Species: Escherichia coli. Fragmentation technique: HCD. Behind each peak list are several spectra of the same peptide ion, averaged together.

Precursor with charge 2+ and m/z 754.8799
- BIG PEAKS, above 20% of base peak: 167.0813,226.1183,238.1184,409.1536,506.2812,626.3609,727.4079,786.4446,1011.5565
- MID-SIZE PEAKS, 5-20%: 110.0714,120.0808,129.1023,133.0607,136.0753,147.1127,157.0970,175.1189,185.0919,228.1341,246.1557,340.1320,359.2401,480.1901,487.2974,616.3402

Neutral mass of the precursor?
1507.745 Da, the result of (m/z minus 1.00728) times 2.

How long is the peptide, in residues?
Number of residues: 14.

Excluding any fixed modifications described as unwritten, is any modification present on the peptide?
Yes, the peptide bears cyclisation to pyroglutamate on Q1.

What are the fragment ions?
y1 = 175.1189 | y2 = 246.1557 | y3 = 359.2401 | y4 = 487.2974 | y5 = 616.3402 | y7 = 786.4446 | y9 = 1011.5565 | y9^2 = 506.2812 | b3 = 340.1320 | b4-H2O = 409.1536 | b5-H2O = 480.1901 | internal-PS-CO = 157.0970 | internal-PS-H2O = 167.0813 | internal-PS = 185.0919 | internal-PQ = 226.1183

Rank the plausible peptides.
1. Q(pyro)MPSAPQGLEQLAR, probability 99%

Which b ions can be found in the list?
b3.

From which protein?
Thiamine-phosphate synthase (thiE, P30137), residues 138 to 151.

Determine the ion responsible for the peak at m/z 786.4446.
That peak, m/z 786.4446, is y7: the last 7 residues (GLEQLAR), charge 1+.

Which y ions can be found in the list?
y1, y2, y3, y4, y5, y7 and y9.